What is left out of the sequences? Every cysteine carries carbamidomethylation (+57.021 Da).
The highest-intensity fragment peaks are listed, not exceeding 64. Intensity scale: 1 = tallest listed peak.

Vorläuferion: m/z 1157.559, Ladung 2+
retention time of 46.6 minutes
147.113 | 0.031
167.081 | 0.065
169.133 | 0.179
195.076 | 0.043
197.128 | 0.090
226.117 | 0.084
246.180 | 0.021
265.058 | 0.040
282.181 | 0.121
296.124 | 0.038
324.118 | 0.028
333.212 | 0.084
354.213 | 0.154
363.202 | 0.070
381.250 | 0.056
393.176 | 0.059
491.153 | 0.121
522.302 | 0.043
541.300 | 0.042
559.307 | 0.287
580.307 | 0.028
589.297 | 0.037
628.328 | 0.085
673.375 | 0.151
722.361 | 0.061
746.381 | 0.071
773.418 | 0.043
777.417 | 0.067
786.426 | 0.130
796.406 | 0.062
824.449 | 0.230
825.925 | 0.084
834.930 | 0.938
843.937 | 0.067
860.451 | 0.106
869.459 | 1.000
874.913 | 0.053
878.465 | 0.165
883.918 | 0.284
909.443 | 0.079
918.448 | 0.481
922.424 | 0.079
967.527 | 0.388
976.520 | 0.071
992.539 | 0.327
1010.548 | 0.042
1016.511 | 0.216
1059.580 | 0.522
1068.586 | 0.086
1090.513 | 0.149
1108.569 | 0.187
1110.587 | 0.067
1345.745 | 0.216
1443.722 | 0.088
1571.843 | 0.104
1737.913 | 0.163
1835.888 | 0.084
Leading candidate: LAPVPS(+79.97)PEPQKPAPVS(+79.97)PESVK
Probability correct: 0.99
Modified residues: phosphorylation on S6 and phosphorylation on S16 | Bonds covered: 9 of 20 | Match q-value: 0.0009 | Species: Homo sapiens
Fragment matches: 147.113 [y1+], 246.180 [y2+], 282.181 [b3+], 333.212 [y3+], 354.213 [int. PQK], 381.250 [b4+], 491.153 [int. PS(+79.97)PE], 522.302 [int. PQKPA], 541.300 [y5-H2O+], 559.307 [y5+], 580.307 [int. PEPQK], 628.328 [y6-H3PO4+], 673.375 [y13-H3PO4++], 722.361 [y13++], 773.418 [b8-H3PO4+], 786.426 [y15-H3PO4++], 824.449 [y8-H3PO4+], 918.448 [y17-H3PO4++], 922.424 [y8+], 992.539 [y10-H3PO4+], 1016.511 [y19-H3PO4++], 1090.513 [y10+], 1108.569 [parent-H3PO4++], 1345.745 [y13-H3PO4+], 1443.722 [y13+], 1571.843 [y15-H3PO4+], 1835.888 [y17-H3PO4+]

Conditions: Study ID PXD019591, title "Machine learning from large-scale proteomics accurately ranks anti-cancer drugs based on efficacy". The sample was taken from Homo sapiens. Sample details: material: cancer cell line. Cleavage enzyme: trypsin. Acquisition instrument: Q Exactive Plus.